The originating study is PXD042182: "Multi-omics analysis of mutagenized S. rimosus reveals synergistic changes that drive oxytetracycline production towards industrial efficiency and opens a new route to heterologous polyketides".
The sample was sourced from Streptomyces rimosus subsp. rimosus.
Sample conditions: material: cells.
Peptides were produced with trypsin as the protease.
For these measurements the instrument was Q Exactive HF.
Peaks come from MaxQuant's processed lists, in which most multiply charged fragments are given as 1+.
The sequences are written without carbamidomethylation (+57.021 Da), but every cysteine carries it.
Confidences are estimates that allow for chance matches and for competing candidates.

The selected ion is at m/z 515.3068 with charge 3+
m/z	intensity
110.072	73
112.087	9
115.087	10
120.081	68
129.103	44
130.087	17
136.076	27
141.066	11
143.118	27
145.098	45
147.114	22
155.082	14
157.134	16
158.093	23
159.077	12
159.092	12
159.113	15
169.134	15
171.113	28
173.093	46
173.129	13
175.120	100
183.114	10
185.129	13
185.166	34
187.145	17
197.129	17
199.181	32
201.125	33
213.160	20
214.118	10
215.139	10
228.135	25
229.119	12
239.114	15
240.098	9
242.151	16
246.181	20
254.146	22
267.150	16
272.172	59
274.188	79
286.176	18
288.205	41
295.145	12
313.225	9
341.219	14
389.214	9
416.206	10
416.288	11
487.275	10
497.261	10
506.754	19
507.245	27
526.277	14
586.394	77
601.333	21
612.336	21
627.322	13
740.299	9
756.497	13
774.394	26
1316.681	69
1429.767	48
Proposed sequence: TALVTGGTSGIGLAVVK, confident, 99%
Modified residues: none
Calculated monoisotopic mass: 1542.8981 Da
Matched intensity: 21%
Cleavages seen: 8 of 16
Neutral mass: 1542.899 Da
Order not shown by the fragments: T1-A2, V4-S9, G10-I11, G12-L13
Peaks accounted for: {"y1": 147.114, "y2": 246.181, "y3^2+": 173.129, "y4": 416.288, "y6": 586.394, "y8": 756.497, "b2": 173.093, "b3": 286.176, "y1-18": 129.103, "y1-17": 130.087, "b2-18": 155.082, "a2": 145.098}